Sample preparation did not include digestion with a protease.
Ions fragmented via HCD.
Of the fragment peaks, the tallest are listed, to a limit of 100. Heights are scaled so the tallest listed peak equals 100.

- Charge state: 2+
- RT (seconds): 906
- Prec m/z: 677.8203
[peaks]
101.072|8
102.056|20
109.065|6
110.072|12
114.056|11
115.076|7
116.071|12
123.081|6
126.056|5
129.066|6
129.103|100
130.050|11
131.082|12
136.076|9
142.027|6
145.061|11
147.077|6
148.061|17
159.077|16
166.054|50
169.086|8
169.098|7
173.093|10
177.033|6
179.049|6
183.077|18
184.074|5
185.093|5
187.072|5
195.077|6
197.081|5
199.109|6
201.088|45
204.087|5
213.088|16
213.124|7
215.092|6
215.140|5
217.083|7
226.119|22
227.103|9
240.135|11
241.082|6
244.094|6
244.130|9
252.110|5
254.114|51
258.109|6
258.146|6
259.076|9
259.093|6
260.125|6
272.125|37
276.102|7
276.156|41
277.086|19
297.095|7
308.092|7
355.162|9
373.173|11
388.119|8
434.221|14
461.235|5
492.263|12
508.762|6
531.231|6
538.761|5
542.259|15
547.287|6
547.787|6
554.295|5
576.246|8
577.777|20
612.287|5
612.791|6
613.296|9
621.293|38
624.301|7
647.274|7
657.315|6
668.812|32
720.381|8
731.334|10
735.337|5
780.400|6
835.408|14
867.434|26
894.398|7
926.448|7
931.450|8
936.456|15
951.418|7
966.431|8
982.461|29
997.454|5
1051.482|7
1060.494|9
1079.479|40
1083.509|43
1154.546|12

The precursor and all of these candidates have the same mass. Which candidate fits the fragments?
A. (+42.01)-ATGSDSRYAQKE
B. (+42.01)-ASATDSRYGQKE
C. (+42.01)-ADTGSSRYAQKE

The answer is B. The counts of b and y ions that match are 9 for A, 21 for B and 6 for C.

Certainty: 0.99
Identified fragments:
| m/z | ion |
|---|---|
| 101.072 | immonium Q |
| 102.056 | immonium E |
| 114.056 | b1 |
| 130.050 | y1-H2O |
| 131.082 | internal SA-CO |
| 136.076 | immonium Y |
| 148.061 | y1 |
| 159.077 | internal SA |
| 173.093 | a2 |
| 183.077 | b2-H2O |
| 201.088 | b2 |
| 217.083 | internal TD |
| 244.130 | a3 |
| 254.114 | b3-H2O |
| 258.146 | y2-H2O |
| 260.125 | internal SAT |
| 272.125 | b3 |
| 276.156 | y2 |
| 355.162 | b4-H2O |
| 373.173 | b4 |
| 434.221 | y7²⁺ |
| 461.235 | y4 |
| 542.259 | y9²⁺ |
| 577.777 | y10²⁺ |
| 612.287 | y11-H2O²⁺ |
| 612.791 | y11-H2O²⁺ M+1 |
| 613.296 | y11-H2O²⁺ M+2 |
| 621.293 | y11²⁺ |
| 624.301 | y5 |
| 668.812 | p-H2O²⁺ |
| 731.334 | b7 |
| 780.400 | y6 |
| 867.434 | y7 |
| 894.398 | b8 |
| 951.418 | b9 |
| 982.461 | y8 |
| 1051.482 | a10 |
| 1079.479 | b10 |
| 1083.509 | y9 |
| 1154.546 | y10 |